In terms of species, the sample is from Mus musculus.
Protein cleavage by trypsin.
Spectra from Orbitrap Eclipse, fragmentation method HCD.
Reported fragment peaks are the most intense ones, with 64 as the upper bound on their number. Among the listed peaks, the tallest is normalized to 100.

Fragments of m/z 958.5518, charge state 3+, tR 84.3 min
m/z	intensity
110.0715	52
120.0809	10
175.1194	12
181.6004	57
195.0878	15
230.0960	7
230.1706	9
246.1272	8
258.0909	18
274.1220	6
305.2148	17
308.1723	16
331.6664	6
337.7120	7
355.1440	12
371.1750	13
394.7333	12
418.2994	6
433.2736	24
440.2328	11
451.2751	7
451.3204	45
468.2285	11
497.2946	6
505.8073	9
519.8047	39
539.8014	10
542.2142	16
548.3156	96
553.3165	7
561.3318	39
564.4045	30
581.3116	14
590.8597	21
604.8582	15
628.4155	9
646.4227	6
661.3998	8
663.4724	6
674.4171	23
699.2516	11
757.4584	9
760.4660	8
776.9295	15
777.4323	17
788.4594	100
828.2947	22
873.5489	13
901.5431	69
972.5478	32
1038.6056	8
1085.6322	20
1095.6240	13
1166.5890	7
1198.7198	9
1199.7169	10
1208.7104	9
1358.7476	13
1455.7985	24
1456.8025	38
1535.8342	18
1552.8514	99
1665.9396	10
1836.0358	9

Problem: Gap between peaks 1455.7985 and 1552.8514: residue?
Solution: The separation is 97.0529, consistent with proline (P) at residue mass 97.0528.

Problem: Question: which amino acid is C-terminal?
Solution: It is arginine (R).

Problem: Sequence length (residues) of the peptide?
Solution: The peptide has 22 residues.

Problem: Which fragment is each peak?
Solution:
b4	788.4594
y13	1552.8514
b7^2+	548.3156
b5	901.5431
H immonium	110.0715
b6^2+	519.8047
b2	561.3318
y12 isotope	1456.8025
y8	972.5478
y12	1455.7985
b1	433.2736
b3	674.4171
y10-H2O^2+	590.8597
y9	1085.6322
int(PC(cam))	258.0909
y13-NH3	1535.8342
y13^2+ isotope	777.4323
cleaved tag	305.2148
int(IHG)	308.1723
b8^2+	604.8582
int(HG)	195.0878
y13^2+	776.9295
int(PPC(cam)II)	581.3116
int(PC(cam)I)	371.1750
a5	873.5489
y11	1358.7476
b7	1095.6240
y1	175.1194
int(PPC(cam))	355.1440
int(LPPC(cam))	468.2285
y10 isotope	1199.7169
y14	1665.9396
b7-NH3^2+	539.8014
y5	628.4155
y6	757.4584
b8	1208.7104
y16	1836.0358
y10	1198.7198
a4	760.4660
int(C(cam)I-CO)	246.1272
b6	1038.6056
b9^2+	661.3998
int(PC(cam)-CO)	230.0960
a3	646.4227
int(C(cam)I)	274.1220

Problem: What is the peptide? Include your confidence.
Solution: (tmtpro)-QQLNIHGLLPPC(cam)IISQELQVLR (secure, 99%)